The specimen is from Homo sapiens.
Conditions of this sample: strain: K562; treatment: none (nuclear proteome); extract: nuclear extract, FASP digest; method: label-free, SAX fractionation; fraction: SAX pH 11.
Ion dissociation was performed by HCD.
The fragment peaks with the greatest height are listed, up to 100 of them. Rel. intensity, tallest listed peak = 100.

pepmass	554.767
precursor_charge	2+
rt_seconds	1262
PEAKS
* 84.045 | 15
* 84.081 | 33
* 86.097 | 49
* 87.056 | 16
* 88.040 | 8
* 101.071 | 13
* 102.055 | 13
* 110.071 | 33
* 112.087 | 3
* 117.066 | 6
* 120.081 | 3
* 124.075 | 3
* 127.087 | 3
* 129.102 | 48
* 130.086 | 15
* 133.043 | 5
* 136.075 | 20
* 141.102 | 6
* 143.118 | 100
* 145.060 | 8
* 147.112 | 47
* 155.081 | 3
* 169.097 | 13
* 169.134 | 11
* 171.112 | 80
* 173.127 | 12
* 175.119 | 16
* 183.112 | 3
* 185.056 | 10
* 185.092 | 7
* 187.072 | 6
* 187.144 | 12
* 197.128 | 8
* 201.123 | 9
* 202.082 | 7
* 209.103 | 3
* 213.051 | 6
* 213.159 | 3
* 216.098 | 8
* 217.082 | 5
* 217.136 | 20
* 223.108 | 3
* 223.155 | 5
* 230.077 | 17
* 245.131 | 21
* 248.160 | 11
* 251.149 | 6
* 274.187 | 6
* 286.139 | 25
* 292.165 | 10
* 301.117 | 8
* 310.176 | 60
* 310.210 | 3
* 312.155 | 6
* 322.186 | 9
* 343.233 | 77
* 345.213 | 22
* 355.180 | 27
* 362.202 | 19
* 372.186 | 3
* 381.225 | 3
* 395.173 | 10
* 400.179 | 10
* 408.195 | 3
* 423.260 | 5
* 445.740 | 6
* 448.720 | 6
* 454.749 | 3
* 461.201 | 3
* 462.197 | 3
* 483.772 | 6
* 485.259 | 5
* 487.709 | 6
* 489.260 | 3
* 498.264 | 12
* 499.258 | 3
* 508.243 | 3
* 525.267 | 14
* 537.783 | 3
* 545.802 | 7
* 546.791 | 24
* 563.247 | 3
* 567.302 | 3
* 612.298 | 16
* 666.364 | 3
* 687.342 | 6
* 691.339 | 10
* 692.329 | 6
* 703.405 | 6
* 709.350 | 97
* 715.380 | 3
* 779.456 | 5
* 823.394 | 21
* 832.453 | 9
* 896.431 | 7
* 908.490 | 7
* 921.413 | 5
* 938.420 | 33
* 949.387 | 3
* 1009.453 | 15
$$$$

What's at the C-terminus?
Lysine, i.e. K.

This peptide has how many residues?
A total of 10 residues.

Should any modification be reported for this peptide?
No modification to report.

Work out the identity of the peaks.
147.112 = y1 +K; 248.160 = y2 +T; 362.202 = y3 +N; 525.267 = y4 +Y; 612.298 = y5 +S; 709.350 = y6 +P; 355.180 = y6++; 823.394 = y7 +N; 938.420 = y8 +D; 1009.453 = y9 +A; 171.112 = b2 +VA; 286.139 = b3 +D; 400.179 = b4 +N; 129.102 = y1-H2O; 130.086 = y1-NH3; 508.243 = y4-NH3; 691.339 = y6-H2O; 692.329 = y6-NH3; 461.201 = y8-NH3++; 143.118 = a2; 372.186 = a4; 185.092 = int PS; 187.072 = int AD; 202.082 = int DN-CO; 216.098 = int NT; 230.077 = int DN; 462.197 = int NPSY; 563.247 = int PSYNT; 84.081 = imm K-NH3; 87.056 = imm N; 88.040 = imm D; 136.075 = imm Y

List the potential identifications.
VADNPSYNTK (confidence 0.99)

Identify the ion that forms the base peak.
m/z 143.118 is labelled a2, which refers to the first 2 residues (VA), charge 1+, minus CO.